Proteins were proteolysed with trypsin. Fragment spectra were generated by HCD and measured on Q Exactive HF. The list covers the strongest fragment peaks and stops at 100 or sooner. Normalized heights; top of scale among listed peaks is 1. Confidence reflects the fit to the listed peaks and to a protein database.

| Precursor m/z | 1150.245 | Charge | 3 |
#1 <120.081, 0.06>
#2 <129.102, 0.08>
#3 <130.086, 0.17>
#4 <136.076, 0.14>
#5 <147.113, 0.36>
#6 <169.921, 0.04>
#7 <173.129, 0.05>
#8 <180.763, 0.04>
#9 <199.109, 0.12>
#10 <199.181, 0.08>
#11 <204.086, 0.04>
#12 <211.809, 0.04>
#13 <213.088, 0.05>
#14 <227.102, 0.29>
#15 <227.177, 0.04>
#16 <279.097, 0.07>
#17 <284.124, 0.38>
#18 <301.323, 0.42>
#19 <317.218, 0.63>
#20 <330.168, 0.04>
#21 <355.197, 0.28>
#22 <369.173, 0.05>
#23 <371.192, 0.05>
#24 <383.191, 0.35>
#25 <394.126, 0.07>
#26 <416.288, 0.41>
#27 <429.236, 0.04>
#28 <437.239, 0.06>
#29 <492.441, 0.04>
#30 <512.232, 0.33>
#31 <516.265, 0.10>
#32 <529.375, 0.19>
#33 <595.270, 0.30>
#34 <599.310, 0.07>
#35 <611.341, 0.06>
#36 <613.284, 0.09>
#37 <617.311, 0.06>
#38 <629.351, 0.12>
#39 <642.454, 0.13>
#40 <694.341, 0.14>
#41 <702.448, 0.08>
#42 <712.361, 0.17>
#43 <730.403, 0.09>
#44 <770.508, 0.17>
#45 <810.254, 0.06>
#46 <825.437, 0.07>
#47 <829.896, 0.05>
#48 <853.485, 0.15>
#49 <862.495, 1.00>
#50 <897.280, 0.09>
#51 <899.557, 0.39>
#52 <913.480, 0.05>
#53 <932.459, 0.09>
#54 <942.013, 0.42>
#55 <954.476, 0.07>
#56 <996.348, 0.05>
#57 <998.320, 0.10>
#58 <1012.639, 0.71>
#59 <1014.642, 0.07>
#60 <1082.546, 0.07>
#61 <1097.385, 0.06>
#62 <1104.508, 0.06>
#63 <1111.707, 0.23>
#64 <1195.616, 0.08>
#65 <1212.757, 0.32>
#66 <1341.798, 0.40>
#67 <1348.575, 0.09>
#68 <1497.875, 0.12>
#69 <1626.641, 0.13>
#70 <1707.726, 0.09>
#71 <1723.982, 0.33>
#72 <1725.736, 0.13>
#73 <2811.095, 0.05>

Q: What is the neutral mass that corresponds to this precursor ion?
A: Using (m/z − 1.00728) × 3, the mass is 3447.713 Da.

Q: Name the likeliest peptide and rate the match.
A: LLSDSLTSDGDEDYDVPEGVETVIEQLLVGLK
Certainty: 99%

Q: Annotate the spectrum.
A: {"y1-H2O": 129.102, "y1-NH3": 130.086, "imm. Y": 136.076, "y1": 147.113, "int. PE-CO": 199.109, "a2": 199.181, "int. PE": 227.102, "b2": 227.177, "int. DY": 279.097, "int. PEG": 284.124, "y3": 317.218, "int. VET": 330.168, "int. IEQ": 371.192, "int. VPEG": 383.191, "int. DYD": 394.126, "y4": 416.288, "b4": 429.236, "int. PEGVE": 512.232, "b5": 516.265, "y5": 529.375, "b6-H2O": 611.341, "int. PEGVET": 613.284, "b6": 629.351, "y6": 642.454, "b7": 730.403, "y7": 770.508, "y16-H2O²⁺": 853.485, "y16²⁺": 862.495, "y8": 899.557, "b9": 932.459, "y9": 1012.639, "b11": 1104.508, "y10": 1111.707, "y11": 1212.757, "y12": 1341.798, "b13": 1348.575, "y14": 1497.875, "b16-H2O": 1707.726, "y16": 1723.982, "b16": 1725.736}

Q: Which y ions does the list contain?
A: y1, y3, y4, y5, y6, y7, y8, y9, y10, y11, y12, y14 and y16.